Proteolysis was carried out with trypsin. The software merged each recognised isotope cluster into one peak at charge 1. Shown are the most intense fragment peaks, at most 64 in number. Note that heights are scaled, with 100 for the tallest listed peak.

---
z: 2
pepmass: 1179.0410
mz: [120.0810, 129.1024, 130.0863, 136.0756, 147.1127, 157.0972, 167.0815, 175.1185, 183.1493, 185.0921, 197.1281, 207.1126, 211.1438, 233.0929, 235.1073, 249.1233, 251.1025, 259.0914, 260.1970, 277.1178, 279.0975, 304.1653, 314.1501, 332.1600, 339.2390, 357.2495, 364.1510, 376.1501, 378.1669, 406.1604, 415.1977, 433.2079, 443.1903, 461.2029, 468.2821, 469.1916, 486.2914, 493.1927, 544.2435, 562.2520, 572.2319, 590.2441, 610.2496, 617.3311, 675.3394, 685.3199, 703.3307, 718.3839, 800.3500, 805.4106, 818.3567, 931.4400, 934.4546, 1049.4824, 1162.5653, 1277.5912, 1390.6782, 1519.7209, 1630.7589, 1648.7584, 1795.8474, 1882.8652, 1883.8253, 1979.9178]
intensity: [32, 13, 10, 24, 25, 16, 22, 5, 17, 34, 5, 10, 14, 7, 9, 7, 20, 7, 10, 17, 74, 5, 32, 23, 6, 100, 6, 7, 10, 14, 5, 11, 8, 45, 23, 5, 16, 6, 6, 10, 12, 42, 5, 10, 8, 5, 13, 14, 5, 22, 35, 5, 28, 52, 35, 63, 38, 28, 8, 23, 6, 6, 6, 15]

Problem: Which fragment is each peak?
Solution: 147.1127 y1, 260.1970 y2, 357.2495 y3, 486.2914 y4, 617.3311 y5, 718.3839 y6, 805.4106 y7, 934.4546 y8, 1049.4824 y9, 1162.5653 y10, 1277.5912 y11, 1390.6782 y12, 1519.7209 y13, 1648.7584 y14, 1882.8652 y16, 1979.9178 y17, 279.0975 b2, 378.1669 b3, 562.2520 b5, 129.1024 y1-18, 130.0863 y1-17, 339.2390 y3-18, 468.2821 y4-18, 1630.7589 y14-18, 544.2435 b5-18, 251.1025 a2, 157.0972 internal-PS-28, 167.0815 internal-PS-18, 183.1493 internal-PL-28, 185.0921 internal-PS, 197.1281 internal-VP, 207.1126 internal-SF-28, 211.1438 internal-PL, 235.1073 internal-SF, 249.1233 internal-FE-28, 259.0914 internal-EE, 277.1178 internal-FE, 314.1501 internal-PSF-18, 332.1600 internal-PSF, 364.1510 internal-SFE, 406.1604 internal-FEE, 461.2029 internal-PSFE, 493.1927 internal-SFEE, 590.2441 internal-PSFEE, 703.3307 internal-PSFEEL, 120.0810 F immonium, 136.0756 Y immonium

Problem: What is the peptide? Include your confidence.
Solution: YDVPSFEELDIDESTMEPLK [99%]

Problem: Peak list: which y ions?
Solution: y1, y2, y3, y4, y5, y6, y7, y8, y9, y10, y11, y12, y13, y14, y16 and y17.

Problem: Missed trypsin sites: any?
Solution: Missed cleavages: none.

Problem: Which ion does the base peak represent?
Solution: m/z: 357.2495 | Ion: y3 | Description: the last 3 residues (PLK), charge 1+